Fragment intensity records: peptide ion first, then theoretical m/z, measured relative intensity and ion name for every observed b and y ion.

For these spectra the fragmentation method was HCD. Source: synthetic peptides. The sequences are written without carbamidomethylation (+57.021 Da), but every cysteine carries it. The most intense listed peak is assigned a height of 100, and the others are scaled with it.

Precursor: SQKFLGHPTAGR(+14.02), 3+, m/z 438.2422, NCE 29
189.135 [8] [y1]
216.098 [22] [b2]
246.156 [2] [y2]
258.150 [59] [y5++]
317.193 [10] [y3]
326.680 [5] [y6++]
355.191 [11] [y7++]
399.716 [8] [b7++]
411.733 [14] [y8++]
418.241 [24] [y4]
485.267 [33] [y9++]
515.294 [100] [y5]
549.314 [38] [y10++]
652.353 [4] [y6]
661.367 [3] [b6]
709.374 [13] [y7]
798.426 [11] [b7]
822.458 [4] [y8]
969.526 [3] [y9]

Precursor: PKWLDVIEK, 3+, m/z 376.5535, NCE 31
147.113 [83] [y1]
195.123 [9] [y3++]
226.155 [36] [b2]
244.658 [7] [y4++]
263.163 [2] [b4++]
276.155 [84] [y2]
320.676 [34] [b5++]
370.211 [9] [b6++]
389.239 [100] [y3]
412.234 [35] [b3]
488.308 [42] [y4]
515.800 [10] [y8++]
525.318 [15] [b4]
603.335 [32] [y5]
640.345 [33] [b5]
716.419 [8] [y6]
739.414 [25] [b6]
852.498 [3] [b7]
902.498 [5] [y7]

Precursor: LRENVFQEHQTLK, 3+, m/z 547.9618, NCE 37
147.113 [39] [y1]
257.143 [5] [b4++]
260.197 [10] [y2]
270.192 [6] [b2]
306.677 [3] [b5++]
313.685 [11] [y5++]
361.245 [10] [y3]
380.211 [2] [b6++]
399.235 [5] [b3]
444.240 [3] [b7++]
489.303 [15] [y4]
508.762 [2] [b8++]
513.278 [96] [b4]
515.769 [3] [y8++]
577.291 [26] [b9++]
612.346 [100] [b5]
626.362 [22] [y5]
641.320 [32] [b10++]
691.844 [11] [b11++]
748.386 [2] [b12++]
755.405 [16] [y6]
759.415 [33] [b6]
883.463 [10] [y7]
887.473 [15] [b7]
1016.516 [25] [b8]
1030.532 [5] [y8]
1153.575 [7] [b9]

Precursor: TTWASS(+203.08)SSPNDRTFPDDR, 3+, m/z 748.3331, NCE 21
203.103 [2] [b2]
290.146 [1] [y2]
616.786 [1] [y10++]
703.818 [1] [y12++]
892.390 [2] [y14++]
919.913 [3] [b15++]
927.909 [2] [y15++]
1020.948 [100] [y16++]
1021.470 [41] [y8]

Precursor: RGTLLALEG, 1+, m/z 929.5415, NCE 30
214.130 [7] [b2]
315.178 [6] [b3]
428.262 [11] [b4]
541.346 [14] [b5]
612.383 [19] [b6]
725.467 [18] [b7]
854.509 [100] [b8]

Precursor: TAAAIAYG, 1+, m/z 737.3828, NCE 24
173.092 [4] [b2]
239.103 [4] [y2]
315.166 [30] [b4]
423.224 [9] [y4]
428.250 [74] [b5]
494.261 [3] [y5]
499.287 [100] [b6]
565.298 [5] [y6]
662.351 [83] [b7]